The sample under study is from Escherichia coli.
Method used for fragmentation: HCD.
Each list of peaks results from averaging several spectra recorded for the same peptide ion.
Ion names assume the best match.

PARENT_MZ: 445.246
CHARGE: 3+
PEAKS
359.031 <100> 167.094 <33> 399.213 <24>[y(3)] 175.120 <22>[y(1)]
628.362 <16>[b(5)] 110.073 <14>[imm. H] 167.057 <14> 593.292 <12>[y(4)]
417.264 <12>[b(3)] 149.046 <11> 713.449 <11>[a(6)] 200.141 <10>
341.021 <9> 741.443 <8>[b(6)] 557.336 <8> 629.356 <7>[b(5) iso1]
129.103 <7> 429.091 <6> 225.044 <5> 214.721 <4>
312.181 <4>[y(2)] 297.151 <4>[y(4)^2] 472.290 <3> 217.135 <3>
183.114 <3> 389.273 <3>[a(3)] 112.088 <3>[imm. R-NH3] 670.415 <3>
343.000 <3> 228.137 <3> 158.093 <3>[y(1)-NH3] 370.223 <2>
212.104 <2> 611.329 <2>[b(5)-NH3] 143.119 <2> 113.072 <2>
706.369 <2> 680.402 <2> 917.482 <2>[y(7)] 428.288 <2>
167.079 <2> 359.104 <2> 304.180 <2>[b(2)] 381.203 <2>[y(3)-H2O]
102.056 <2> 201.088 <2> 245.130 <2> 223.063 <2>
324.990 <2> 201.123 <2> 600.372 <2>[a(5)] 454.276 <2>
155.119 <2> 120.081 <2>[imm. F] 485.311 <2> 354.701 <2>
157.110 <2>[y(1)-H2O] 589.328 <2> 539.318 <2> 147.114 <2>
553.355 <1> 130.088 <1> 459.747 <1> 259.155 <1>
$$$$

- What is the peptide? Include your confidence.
  * RFLPNLH(cam)SHR - 99%

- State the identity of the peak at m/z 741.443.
  The peak at m/z 741.443 is assigned to b(6), which represents the first 6 residues (RFLPNL), charge 1+.

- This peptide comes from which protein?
  Large ribosomal subunit protein bL28 (rpmB, P0A7M2), residues 28 to 37.